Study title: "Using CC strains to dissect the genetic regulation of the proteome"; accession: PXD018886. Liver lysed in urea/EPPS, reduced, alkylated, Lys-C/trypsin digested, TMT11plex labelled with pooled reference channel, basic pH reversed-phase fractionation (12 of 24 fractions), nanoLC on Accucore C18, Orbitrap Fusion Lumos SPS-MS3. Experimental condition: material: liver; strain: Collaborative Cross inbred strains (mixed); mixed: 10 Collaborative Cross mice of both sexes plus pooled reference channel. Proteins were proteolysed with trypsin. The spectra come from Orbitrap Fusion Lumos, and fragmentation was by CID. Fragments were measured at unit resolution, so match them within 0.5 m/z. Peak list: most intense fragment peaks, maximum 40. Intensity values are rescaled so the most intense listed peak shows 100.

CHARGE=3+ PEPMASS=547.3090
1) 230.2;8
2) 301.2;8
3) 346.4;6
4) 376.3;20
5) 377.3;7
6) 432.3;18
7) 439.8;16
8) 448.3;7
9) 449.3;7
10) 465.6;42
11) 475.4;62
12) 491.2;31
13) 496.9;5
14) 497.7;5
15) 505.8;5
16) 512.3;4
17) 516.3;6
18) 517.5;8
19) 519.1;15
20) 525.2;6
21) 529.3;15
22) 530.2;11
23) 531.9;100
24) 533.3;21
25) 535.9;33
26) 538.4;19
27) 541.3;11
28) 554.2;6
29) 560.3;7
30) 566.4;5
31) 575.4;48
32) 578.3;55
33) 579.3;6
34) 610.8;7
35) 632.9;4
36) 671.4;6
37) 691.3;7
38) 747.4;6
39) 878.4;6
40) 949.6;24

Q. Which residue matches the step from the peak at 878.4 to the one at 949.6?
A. Taking the difference yields 71.2, in agreement with alanine (A), residue mass 71.0.

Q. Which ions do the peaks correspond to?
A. 346.4: y4^2; 376.3: y1; 377.3: y1 isotope; 439.8: b5^2; 475.4: b6^2; 491.2: y2; 531.9: b7^2; 541.3: parent-18^3; 560.3: y3-18; 566.4: b8-18^2; 575.4: b8^2; 578.3: y3; 579.3: y3 isotope; 691.3: y4; 747.4: b4; 878.4: b5; 949.6: b6

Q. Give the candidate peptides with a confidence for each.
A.
* (tmt)-EQFLMAISDK(tmt) | almost certain

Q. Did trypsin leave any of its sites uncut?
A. The peptide contains none.

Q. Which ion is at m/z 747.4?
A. Assignment for m/z 747.4: b4, i.e. the first 4 residues (EQFL), charge 1+.

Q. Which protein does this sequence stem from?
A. Golgb1 protein (Golgb1, B2RWW2), residues 2948 to 2957.

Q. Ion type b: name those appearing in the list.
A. b4, b5, b6, b7 and b8.